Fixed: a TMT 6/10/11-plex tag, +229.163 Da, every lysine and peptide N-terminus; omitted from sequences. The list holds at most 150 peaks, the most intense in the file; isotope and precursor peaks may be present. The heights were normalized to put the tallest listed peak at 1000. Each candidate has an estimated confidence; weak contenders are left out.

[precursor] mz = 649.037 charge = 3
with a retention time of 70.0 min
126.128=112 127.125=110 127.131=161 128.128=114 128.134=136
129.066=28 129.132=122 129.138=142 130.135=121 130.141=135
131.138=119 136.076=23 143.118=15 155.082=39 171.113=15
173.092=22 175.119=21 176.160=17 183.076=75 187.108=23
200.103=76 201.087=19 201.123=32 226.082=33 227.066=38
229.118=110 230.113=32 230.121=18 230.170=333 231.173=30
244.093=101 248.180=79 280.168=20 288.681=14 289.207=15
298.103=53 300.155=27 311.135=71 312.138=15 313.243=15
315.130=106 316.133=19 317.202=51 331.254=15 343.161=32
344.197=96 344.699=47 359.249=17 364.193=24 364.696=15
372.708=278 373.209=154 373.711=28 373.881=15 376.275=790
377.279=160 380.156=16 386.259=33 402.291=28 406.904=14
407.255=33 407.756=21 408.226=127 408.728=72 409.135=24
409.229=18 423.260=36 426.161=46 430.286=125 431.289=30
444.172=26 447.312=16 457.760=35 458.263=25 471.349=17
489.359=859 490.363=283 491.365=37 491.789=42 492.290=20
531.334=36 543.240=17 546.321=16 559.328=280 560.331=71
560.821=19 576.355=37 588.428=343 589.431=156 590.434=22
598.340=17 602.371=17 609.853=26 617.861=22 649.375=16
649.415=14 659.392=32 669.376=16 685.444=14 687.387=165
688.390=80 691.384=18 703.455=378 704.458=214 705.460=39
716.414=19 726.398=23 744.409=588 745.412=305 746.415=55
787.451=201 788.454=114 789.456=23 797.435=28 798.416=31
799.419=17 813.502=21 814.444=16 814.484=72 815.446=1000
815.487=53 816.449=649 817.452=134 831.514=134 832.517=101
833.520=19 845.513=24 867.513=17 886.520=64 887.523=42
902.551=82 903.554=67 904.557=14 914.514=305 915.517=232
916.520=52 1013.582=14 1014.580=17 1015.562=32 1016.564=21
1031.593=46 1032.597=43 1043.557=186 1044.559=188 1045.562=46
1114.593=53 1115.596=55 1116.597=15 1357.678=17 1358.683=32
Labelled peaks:
| m/z | ion |
|---|---|
| 376.275 | y1 |
| 489.359 | y2 |
| 588.428 | y3 |
| 703.455 | y4 |
| 831.514 | y5 |
| 902.551 | y6 |
| 1031.593 | y7 |
| 317.202 | b1 |
| 430.286 | b2 |
| 559.328 | b3 |
| 687.387 | b4 |
| 744.409 | b5 |
| 815.446 | b6 |
| 914.514 | b7 |
| 1043.557 | b8 |
| 1114.593 | b9 |
| 1357.678 | b11 |
| 359.249 | y1-NH3 |
| 471.349 | y2-H2O |
| 685.444 | y4-H2O |
| 813.502 | y5-H2O |
| 814.484 | y5-NH3 |
| 407.255 | y5-H2O(2+) |
| 1013.582 | y7-H2O |
| 669.376 | b4-H2O |
| 726.398 | b5-H2O |
| 797.435 | b6-H2O |
| 798.416 | b6-NH3 |
| 289.207 | a1 |
| 402.291 | a2 |
| 531.334 | a3 |
| 659.392 | a4 |
| 716.414 | a5 |
| 787.451 | a6 |
| 886.520 | a7 |
| 1015.562 | a8 |
| 129.066 | internal GA |
| 143.118 | internal AV-CO |
| 171.113 | internal AV |
| 173.092 | internal EA-CO |
| 183.076 | internal EA-H2O |
| 200.103 | internal AQ |
| 201.087 | internal EA |
| 201.123 | internal VE-CO |
| 229.118 | internal VE |
| 244.093 | internal QD |
| 300.155 | internal AVE |
| 315.130 | internal EQG |
| 343.161 | internal QDV |
| 444.172 | internal EAQD |
| 230.170 | tag ion |
| 126.128 | tag reporter |
| 127.125 | tag reporter |
| 127.131 | tag reporter |
| 128.128 | tag reporter |
| 128.134 | tag reporter |
| 129.132 | tag reporter |
| 129.138 | tag reporter |
| 130.135 | tag reporter |
| 130.141 | tag reporter |
| 131.138 | tag reporter |
| 230.121 | internal VE iso1 |
| 231.173 | tag ion iso1 |
| 316.133 | internal EQG iso1 |
| 377.279 | y1 iso1 |
| 407.756 | y5-H2O(2+) iso1 |
| 431.289 | b2 iso1 |
| 490.363 | y2 iso1 |
| 491.365 | y2 iso2 |
| 560.331 | b3 iso1 |
| 589.431 | y3 iso1 |
| 590.434 | y3 iso2 |
| 688.390 | b4 iso1 |
| 704.458 | y4 iso1 |
| 705.460 | y4 iso2 |
| 745.412 | b5 iso1 |
| 746.415 | b5 iso2 |
| 788.454 | a6 iso1 |
| 789.456 | a6 iso2 |
| 799.419 | b6-NH3 iso1 |
| 815.487 | y5-NH3 iso1 |
| 816.449 | b6 iso1 |
| 817.452 | b6 iso2 |
| 832.517 | y5 iso1 |
| 833.520 | y5 iso2 |
| 887.523 | a7 iso1 |
| 903.554 | y6 iso1 |
| 904.557 | y6 iso2 |
| 915.517 | b7 iso1 |
| 916.520 | b7 iso2 |
| 1014.580 | y7-H2O iso1 |
| 1016.564 | a8 iso1 |
| 1032.597 | y7 iso1 |
| 1044.559 | b8 iso1 |
| 1045.562 | b8 iso2 |
| 1115.596 | b9 iso1 |
| 1116.597 | b9 iso2 |
Proposed sequence: SLEQGAVEAQDVIK (high)
Modified residues: only the fixed ones; Chemical formula: C79[13C]8H147N19[15N]2O28; Calculated mass: 1944.0934 Da; Backbone bonds with an ion: 13 of 13; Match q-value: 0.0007; Observed mass: 1944.089 Da; Order not shown by the fragments: none

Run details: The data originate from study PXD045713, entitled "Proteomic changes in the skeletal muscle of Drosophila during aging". Material from Drosophila melanogaster was analysed. Sample conditions: run type: fraction series; strain: w1118; material: thorax (skeletal muscle), male; mixed conditions: age 1 week and 8 weeks; fraction: 7. Cleaved with trypsin. Precursors were fragmented using HCD; instrument: Orbitrap Fusion.